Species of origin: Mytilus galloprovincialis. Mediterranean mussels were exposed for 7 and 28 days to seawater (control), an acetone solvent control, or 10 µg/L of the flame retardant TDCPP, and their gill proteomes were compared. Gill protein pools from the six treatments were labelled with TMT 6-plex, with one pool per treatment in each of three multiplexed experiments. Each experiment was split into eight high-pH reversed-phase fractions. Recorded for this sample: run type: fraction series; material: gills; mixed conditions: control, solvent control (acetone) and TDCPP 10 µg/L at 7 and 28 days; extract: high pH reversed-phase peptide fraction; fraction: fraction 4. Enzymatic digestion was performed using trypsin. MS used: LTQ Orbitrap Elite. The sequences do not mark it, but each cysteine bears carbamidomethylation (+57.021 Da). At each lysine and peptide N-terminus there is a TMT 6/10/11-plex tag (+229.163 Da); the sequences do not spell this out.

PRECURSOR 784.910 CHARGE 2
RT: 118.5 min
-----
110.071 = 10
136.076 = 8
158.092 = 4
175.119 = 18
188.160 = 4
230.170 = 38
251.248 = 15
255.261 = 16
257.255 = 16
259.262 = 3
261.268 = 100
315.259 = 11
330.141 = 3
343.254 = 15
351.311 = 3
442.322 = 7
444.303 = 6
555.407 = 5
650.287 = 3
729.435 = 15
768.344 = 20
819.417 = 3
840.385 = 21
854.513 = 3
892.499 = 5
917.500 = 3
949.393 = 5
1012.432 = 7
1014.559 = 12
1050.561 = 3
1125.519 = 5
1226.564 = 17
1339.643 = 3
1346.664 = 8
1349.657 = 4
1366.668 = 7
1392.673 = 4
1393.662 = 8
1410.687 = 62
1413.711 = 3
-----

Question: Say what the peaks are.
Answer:
136.076 → imm Y
158.092 → y_1-NH3
175.119 → y_1
230.170 → intact tag
315.259 → a_1
330.141 → y_3-NH3
343.254 → b_1
444.303 → b_2
729.435 → b_5
840.385 → y_8
892.499 → b_6
1012.432 → y_10
1050.561 → b_8
1125.519 → y_11
1226.564 → y_12

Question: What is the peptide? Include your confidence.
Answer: LTIGDYTGTAGDR (99%)

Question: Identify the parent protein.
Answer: Fibrinogen C-terminal domain-containing protein (MGAL_10B041219, A0A8B6H0A6), residues 242 to 254; number of other genes with the same peptide: 2.

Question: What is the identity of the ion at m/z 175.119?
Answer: The identity of the m/z 175.119 peak is y_1: the last residue (R), charge 1+.

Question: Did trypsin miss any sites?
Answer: No, none.